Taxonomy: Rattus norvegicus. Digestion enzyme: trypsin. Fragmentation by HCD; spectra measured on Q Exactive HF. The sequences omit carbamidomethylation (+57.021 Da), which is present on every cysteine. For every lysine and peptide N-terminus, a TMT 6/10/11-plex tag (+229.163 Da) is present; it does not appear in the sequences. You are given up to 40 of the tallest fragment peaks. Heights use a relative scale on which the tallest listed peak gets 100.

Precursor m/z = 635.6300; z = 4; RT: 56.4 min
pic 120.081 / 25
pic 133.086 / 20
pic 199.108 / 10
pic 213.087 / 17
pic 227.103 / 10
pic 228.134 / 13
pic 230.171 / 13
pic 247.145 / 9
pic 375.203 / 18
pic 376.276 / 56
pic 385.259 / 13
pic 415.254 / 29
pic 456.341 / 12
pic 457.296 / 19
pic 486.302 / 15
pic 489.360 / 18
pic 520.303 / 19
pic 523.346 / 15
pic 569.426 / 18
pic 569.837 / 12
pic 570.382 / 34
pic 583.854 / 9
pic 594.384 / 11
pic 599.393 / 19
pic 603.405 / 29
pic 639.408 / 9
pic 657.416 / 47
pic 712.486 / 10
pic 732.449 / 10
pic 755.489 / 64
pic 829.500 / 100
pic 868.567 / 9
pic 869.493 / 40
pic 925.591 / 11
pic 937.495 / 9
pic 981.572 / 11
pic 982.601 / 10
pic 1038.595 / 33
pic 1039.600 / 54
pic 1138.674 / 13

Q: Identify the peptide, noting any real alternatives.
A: NLISPDLGVVFLNVPENLK
Probability correct: 99%

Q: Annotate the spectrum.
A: y5 = 829.500, y1 = 376.276, b8 = 1039.600, b4 = 657.416, b6 = 869.493, b3 = 570.382, y3 = 603.405, y5 2+ = 415.254, immonium F = 120.081, b2 = 457.296, y2 = 489.360, internal FLN = 375.203, internal PD = 213.087, whole tag = 230.171, internal LN = 228.134, b9 = 1138.674, y8-NH3 2+ = 569.837, internal PE = 227.103, y4 = 732.449, internal PE-CO = 199.108, b4-H2O = 639.408, internal VF = 247.145

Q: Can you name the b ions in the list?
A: b2, b3, b4, b6, b8 and b9.

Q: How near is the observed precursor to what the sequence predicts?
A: The theoretical m/z is 635.6280, which gives an error of +3.2 ppm.